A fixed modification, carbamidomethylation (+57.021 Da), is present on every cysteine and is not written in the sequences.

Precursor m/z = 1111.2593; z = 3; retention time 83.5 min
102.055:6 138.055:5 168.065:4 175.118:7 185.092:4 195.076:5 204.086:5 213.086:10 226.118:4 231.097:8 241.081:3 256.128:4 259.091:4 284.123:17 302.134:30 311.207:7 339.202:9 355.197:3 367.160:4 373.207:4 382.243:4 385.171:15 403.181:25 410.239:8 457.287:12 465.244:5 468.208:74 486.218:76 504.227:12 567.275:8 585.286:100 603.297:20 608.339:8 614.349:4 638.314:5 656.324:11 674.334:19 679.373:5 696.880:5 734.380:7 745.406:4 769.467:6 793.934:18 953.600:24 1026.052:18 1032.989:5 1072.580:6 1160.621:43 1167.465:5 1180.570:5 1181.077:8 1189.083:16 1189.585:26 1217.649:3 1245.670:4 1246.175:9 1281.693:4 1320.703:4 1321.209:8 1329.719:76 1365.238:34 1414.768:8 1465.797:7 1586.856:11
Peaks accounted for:
m/z 457.287: y4+
m/z 769.467: y7+ +PSK
m/z 696.880: y13++
m/z 745.406: y14++ +P
m/z 1586.856: y15+ +P
m/z 793.934: y15++
m/z 1026.052: y20++
m/z 1160.621: y23++ +PAT
m/z 1245.670: y25++ +GI
m/z 1329.719: y27++ +PA
m/z 1365.238: y28++ +A
m/z 1414.768: y29++ +V
m/z 231.097: b2+ +[Acetyl]-ST
m/z 302.134: b3+ +A
m/z 403.181: b4+ +T
m/z 504.227: b5+ +T
m/z 603.297: b6+ +V
m/z 674.334: b7+ +A
m/z 1320.703: y27-H2O++
m/z 1321.209: y27-NH3++
m/z 213.086: b2-H2O+
m/z 284.123: b3-H2O+
m/z 385.171: b4-H2O+
m/z 486.218: b5-H2O+
m/z 585.286: b6-H2O+
m/z 656.324: b7-H2O+
m/z 102.055: a1+
m/z 185.092: int(PS)
m/z 226.118: int(PAG)
m/z 256.128: int(TPG)
m/z 339.202: int(VAPA)
m/z 373.207: int(ATTV)
m/z 410.239: int(PSKP)
m/z 465.244: int(PGPVN)
m/z 1246.175: y25++ isotope
Best match: [Acetyl]-STATTVAPAGIPATPGPVNPPPPEVSNPSKPGRK
Confidence: 0.90
Modified residues: acetylation on the N-terminus | Formula: C147H239N41O47 | Calculated mass: 3330.7572 Da | Explained intensity: 71% | Cleavages seen: 14 of 33 | Protein match: Bromodomain-containing protein 3 (BRD3, Q15059) | Location: 2-35 | Protein's organism: Homo sapiens | Order taken from the database: S1-T2, P8-A9, G10-I11, P12-T14, P15-N19, P22-N27, P28-K30, P31-K34

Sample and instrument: Sample: Homo sapiens. Sample conditions: method: strong cation exchange fractionation; extract: strong cation exchange peptide fraction; fraction: SCX fraction 4. enzyme=trypsin. Spectra were acquired by HCD fragmentation.